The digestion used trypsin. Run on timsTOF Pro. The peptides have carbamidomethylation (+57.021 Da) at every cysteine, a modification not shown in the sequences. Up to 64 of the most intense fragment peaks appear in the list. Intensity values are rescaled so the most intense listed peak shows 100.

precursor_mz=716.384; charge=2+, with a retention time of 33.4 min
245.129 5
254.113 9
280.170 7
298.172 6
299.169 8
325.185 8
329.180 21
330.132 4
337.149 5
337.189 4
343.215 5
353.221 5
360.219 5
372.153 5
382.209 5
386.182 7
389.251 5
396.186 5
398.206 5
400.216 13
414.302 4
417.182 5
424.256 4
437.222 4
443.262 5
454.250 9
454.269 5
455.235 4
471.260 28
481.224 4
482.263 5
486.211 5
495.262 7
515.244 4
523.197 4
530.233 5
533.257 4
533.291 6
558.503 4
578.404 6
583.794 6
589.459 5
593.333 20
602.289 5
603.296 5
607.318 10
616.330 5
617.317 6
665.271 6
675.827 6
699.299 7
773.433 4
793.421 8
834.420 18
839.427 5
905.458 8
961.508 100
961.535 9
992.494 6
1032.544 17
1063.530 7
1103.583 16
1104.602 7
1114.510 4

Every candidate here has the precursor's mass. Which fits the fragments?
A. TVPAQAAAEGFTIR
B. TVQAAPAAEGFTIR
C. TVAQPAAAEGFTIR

Option B. The b and y ion matches total 6 for A, 11 for B and 7 for C.

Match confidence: firm, 99%
Matched peaks:
299.17	VQA internal
329.18	b3
382.21	b4-H2O
389.25	y3
400.22	b4
443.26	a5
471.26	b5
593.33	y5
607.32	y12-H2O(2+)
616.33	y12(2+)
793.42	y7
839.43	b9
961.51	y9
1032.54	y10
1103.58	y11